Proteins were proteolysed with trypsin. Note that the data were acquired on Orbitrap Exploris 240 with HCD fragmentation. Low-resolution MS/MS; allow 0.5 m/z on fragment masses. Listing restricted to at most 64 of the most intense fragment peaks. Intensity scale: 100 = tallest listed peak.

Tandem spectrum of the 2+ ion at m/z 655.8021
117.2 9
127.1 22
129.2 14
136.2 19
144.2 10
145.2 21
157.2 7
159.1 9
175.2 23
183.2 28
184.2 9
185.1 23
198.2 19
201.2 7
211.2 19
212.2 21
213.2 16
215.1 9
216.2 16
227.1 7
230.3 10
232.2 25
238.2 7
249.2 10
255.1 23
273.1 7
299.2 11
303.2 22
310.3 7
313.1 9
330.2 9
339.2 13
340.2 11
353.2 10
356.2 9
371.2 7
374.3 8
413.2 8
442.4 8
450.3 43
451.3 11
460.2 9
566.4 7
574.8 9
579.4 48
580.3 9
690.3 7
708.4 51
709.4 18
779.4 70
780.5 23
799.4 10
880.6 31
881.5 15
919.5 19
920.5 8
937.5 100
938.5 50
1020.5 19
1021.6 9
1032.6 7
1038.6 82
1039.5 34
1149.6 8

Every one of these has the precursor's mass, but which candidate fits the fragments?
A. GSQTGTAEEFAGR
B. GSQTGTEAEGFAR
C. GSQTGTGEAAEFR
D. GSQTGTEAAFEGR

A, peptide GSQTGTAEEFAGR.

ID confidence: 0.99
Interpreted peaks: {"117.2": "a2", "127.1": "b2-H2O", "145.2": "b2", "157.2": "y1-H2O", "175.2": "y1", "215.1": "y2-NH3", "232.2": "y2", "255.1": "b3-H2O", "273.1": "b3", "303.2": "y3", "356.2": "b4-H2O", "374.3": "b4", "413.2": "b5-H2O", "450.3": "y4", "451.3": "y4 13C", "579.4": "y5", "580.3": "y5 13C", "690.3": "y6-H2O", "708.4": "y6", "709.4": "y6 13C", "779.4": "y7", "780.5": "y7 13C", "880.6": "y8", "881.5": "y8 13C", "919.5": "y9-H2O", "937.5": "y9", "938.5": "y9 13C", "1020.5": "y10-H2O", "1038.6": "y10", "1039.5": "y10 13C", "1149.6": "y11-NH3"}